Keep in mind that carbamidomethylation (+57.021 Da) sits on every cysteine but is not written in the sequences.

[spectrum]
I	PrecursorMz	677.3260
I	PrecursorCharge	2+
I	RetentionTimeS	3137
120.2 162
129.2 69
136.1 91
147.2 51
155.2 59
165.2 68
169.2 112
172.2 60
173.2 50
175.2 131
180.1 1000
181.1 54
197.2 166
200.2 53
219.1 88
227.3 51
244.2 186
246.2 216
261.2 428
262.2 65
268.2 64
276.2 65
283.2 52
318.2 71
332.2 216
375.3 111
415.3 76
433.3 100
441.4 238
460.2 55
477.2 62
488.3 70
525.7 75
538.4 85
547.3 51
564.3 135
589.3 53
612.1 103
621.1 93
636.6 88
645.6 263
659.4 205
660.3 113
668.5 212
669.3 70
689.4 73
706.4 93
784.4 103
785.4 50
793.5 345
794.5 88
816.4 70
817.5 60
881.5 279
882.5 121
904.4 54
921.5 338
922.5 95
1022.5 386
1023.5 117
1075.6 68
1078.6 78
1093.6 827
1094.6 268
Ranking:
1. LM(+15.99)ATQSW(+31.99)LEAR	moderate, 80%
Observed mass: 1352.637 Da
Assignments:
| m/z | ion |
|---|---|
| 175.2 | y1+ |
| 246.2 | y2+ |
| 375.3 | y3+ |
| 488.3 | y4+ |
| 706.4 | y5+ |
| 793.5 | y6+ |
| 921.5 | y7+ |
| 1022.5 | y8+ |
| 1093.6 | y9+ |
| 547.3 | y9++ |
| 621.1 | y10++ |
| 261.2 | b2+ |
| 332.2 | b3+ |
| 433.3 | b4+ |
| 689.4 | y5-NH3+ |
| 904.4 | y7-NH3+ |
| 1075.6 | y9-H2O+ |
| 538.4 | y9-H2O++ |
| 244.2 | b2-NH3+ |
| 415.3 | b4-H2O+ |
| 668.5 | p-H2O++ |
| 794.5 | y6+ iso1 |
| 922.5 | y7+ iso1 |
| 1023.5 | y8+ iso1 |
| 1094.6 | y9+ iso1 |

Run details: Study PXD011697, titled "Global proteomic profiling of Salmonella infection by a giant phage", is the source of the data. Proteins were cut into peptides with trypsin. Source instrument: Orbitrap Fusion Lumos. The fragment scans are low resolution (about ±0.5 m/z).